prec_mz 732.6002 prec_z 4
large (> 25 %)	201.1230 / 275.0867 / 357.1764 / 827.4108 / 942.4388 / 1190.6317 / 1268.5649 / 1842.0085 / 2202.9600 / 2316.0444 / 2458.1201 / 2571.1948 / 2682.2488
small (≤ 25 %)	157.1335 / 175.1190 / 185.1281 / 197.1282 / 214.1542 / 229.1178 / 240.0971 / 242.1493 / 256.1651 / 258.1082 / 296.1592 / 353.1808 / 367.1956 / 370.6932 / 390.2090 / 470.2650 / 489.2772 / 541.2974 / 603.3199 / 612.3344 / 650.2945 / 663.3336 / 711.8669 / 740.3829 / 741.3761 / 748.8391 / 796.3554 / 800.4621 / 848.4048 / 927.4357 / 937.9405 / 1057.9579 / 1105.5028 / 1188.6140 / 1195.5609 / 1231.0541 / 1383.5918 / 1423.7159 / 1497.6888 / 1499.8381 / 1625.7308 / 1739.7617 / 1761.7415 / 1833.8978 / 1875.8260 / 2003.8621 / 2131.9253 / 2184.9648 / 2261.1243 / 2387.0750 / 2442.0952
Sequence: VEQIAAIAQELNELDYYDSHNVNTR with a sodium ion in place of a proton (+21.982 Da); the site is not settled [probable]
Protein: Alpha-actinin-4 (ACTN4, O43707)
Location: 470-494
Protein's organism: Homo sapiens
Observed mass: 2926.372 Da
Explained peaks: [(157.1335, "internal IA-CO"), (175.1190, "y1"), (185.1281, "internal IA"), (201.1230, "a2"), (214.1542, "internal QI-CO"), (229.1178, "b2"), (240.0971, "internal EQ-H2O"), (242.1493, "internal QI"), (256.1651, "internal IAA"), (258.1082, "internal EQ"), (357.1764, "b3"), (370.6932, "y6++"), (390.2090, "y3"), (470.2650, "b4"), (489.2772, "y4"), (541.2974, "b5"), (603.3199, "y5"), (612.3344, "b6"), (740.3829, "y6"), (748.8391, "y12++"), (827.4108, "y7"), (942.4388, "y8"), (1057.9579, "y17-NH3++"), (1105.5028, "y9"), (1188.6140, "b11"), (1268.5649, "y10"), (1383.5918, "y11"), (1625.7308, "y13"), (1739.7617, "y14"), (2003.8621, "y16"), (2131.9253, "y17"), (2184.9648, "y18-H2O"), (2202.9600, "y18"), (2316.0444, "y19"), (2387.0750, "y20"), (2458.1201, "y21"), (2571.1948, "y22"), (2682.2488, "y23-NH3")]

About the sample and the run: Source organism: Homo sapiens. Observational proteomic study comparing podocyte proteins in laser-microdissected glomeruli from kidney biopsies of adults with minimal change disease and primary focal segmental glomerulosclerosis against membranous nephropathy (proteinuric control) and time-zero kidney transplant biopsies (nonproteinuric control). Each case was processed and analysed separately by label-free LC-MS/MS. Recorded for this sample: material: kidney glomeruli (laser-microdissected, FFPE biopsy); clinical group: membranous nephropathy. Proteins were digested with trypsin. The instrument was Q Exactive.